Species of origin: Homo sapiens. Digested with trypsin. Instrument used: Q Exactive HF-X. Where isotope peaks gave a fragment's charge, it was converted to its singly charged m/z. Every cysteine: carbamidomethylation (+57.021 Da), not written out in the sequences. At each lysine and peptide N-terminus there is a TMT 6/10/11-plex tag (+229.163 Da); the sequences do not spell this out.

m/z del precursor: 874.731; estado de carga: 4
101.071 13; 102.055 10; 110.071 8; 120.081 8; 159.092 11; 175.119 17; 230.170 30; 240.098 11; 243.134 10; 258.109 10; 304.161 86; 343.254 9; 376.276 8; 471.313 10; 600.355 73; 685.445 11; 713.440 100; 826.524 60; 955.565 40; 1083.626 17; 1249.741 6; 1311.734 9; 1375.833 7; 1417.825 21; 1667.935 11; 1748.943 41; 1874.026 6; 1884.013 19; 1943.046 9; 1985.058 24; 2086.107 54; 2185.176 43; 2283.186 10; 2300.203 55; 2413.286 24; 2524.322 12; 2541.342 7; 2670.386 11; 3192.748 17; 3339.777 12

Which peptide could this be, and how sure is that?
1. IQEIIEQLDVTTSEYEKEKLN(deam)ER - secure

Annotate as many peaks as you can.
101.07 imm(Q) | 102.06 imm(E) | 175.12 y1 | 230.17 cleaved tag | 240.10 internal-QE-H2O | 243.13 internal-EI | 258.11 internal-QE | 304.16 y2 | 343.25 b1 | 471.31 b2 | 600.36 b3 | 685.45 a4 | 713.44 b4 | 826.52 b5 | 955.57 b6 | 1083.63 b7 | 1311.73 b9 | 1375.83 y7 | 1667.94 y9 | 1884.01 y11 | 1985.06 y12 | 2086.11 y13 | 2185.18 y14 | 2283.19 y15-NH3 | 2300.20 y15 | 2413.29 y16 | 2524.32 y17-NH3 | 2541.34 y17 | 2670.39 y18 | 3192.75 b21

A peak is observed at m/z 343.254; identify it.
Peak at m/z 343.254, assigned b1: the first residue (I), charge 1+.